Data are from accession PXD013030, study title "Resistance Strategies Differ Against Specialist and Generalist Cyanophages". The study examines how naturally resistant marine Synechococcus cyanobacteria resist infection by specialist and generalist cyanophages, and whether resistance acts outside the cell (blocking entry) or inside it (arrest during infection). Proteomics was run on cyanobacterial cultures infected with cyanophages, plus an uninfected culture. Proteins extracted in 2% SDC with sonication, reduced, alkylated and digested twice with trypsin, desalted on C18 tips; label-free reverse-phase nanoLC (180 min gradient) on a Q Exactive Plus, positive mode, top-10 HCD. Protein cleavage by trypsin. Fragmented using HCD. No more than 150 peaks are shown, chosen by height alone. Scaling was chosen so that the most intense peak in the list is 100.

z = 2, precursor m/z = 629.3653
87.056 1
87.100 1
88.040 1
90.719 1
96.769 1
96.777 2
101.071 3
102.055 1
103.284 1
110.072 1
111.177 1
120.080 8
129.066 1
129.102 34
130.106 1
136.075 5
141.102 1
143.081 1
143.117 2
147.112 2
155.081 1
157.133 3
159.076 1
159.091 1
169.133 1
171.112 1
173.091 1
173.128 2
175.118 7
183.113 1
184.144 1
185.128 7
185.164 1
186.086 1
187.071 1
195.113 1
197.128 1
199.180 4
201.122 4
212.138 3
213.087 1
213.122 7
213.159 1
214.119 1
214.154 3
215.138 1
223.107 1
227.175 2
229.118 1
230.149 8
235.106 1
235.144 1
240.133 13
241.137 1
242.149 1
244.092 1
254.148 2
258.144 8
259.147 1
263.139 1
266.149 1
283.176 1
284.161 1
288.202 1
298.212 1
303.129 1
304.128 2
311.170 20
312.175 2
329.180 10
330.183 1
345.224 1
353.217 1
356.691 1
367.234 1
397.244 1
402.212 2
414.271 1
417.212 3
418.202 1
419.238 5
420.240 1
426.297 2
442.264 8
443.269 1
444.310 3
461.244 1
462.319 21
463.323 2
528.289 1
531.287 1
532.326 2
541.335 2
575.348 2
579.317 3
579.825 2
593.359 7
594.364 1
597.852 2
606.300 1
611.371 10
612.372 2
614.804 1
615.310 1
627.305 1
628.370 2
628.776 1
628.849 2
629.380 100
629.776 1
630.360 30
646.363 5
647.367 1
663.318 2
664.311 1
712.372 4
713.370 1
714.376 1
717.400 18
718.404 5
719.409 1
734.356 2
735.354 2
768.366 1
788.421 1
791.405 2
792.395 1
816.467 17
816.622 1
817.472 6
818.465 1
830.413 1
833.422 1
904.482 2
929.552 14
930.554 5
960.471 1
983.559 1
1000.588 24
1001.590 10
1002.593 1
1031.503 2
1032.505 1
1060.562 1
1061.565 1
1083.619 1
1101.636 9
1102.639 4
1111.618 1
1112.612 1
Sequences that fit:
1) (+57.02)-VTALVANLPFR | 85%
Precursor mass error: -6.4 ppm
Intensity explained: 47%
Cleavages seen: 9 of 10
Neutral mass: 1256.716 Da
Fragment annotation: 87.056 immonium N, 120.080 immonium F, 129.102 a1, 130.106 a1 isotope, 143.117 internal VA-CO, 155.081 internal TA-H2O, 157.133 internal AL-CO, 171.112 internal VA, 173.091 internal TA, 175.118 y1, 185.128 internal AL, 185.164 internal LV-CO, 186.086 internal AN, 213.159 internal LV, 230.149 a2, 240.133 b2-H2O, 241.137 b2-H2O isotope, 258.144 b2, 259.147 b2 isotope, 311.170 b3-H2O, 312.175 b3-H2O isotope, 329.180 b3, 330.183 b3 isotope, 402.212 y3-NH3, 414.271 a4, 419.238 y3, 420.240 y3 isotope, 442.264 b4, 443.269 b4 isotope, 532.326 y4, 541.335 b5, 646.363 y5, 647.367 y5 isotope, 717.400 y6, 718.404 y6 isotope, 719.409 y6 2nd isotope, 816.467 y7, 817.472 y7 isotope, 929.552 y8, 930.554 y8 isotope, 983.559 y9-NH3, 1000.588 y9, 1001.590 y9 isotope, 1002.593 y9 2nd isotope, 1083.619 b10, 1101.636 y10, 1102.639 y10 isotope